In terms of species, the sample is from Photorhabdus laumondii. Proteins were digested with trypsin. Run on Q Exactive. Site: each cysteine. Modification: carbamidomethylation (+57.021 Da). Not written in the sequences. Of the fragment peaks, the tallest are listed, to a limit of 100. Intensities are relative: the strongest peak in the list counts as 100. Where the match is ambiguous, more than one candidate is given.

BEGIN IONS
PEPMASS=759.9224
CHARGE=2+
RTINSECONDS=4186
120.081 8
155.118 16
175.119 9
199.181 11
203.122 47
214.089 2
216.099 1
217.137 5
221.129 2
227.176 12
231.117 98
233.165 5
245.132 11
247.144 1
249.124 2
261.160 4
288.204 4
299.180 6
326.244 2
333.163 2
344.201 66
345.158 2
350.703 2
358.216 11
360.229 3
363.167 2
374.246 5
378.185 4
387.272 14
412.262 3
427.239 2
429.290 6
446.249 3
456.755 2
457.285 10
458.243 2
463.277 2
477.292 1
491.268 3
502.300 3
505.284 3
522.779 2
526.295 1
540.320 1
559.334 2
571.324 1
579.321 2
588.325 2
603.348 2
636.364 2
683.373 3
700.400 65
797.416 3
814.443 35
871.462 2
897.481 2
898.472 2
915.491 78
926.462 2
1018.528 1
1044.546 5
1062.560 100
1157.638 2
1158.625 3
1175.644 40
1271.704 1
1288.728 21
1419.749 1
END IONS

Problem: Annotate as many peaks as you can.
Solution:
ion	m/z
y1 +R	175.119
y2 +L	288.204
y3 +V	387.272
y4 +D	502.300
y5 +T	603.348
y6 +P	700.400
y6^2	350.703
y7 +N	814.443
y8 +T	915.491
y9 +F	1062.560
y10 +L	1175.644
y10^2	588.325
y11 +L	1288.728
b2 +VM	231.117
b3 +L	344.201
b4 +L	457.285
y6-NH3	683.373
y7-NH3	797.416
y8-H2O	897.481
y9-H2O	1044.546
y9-H2O^2	522.779
y10-H2O	1157.638
y10-NH3	1158.625
y10-H2O^2	579.321
y11-NH3	1271.704
a2	203.122
a4	429.290
LL-CO internal	199.181
TN internal	216.099
ML-CO internal	217.137
FT-CO internal	221.129
LL internal	227.176
LF-CO internal	233.165
ML internal	245.132
FT internal	249.124
LF internal	261.160
FTN-H2O internal	345.158
MLL internal	358.216
FTN internal	363.167
LLF internal	374.246
MLLF internal	505.284
PTDVL internal	526.295
immonium F	120.081
y8-H2O M+1	898.472

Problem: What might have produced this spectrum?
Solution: VMLLFTNPTDVLR (very strong, 99%)

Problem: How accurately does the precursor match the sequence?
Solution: +1.8 ppm, based on a calculated m/z of 759.9211.

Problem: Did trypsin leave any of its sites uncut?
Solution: No missed sites.

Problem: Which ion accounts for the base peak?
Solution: The ion at m/z 1062.560 is y9, corresponding to the last 9 residues (FTNPTDVLR), charge 1+.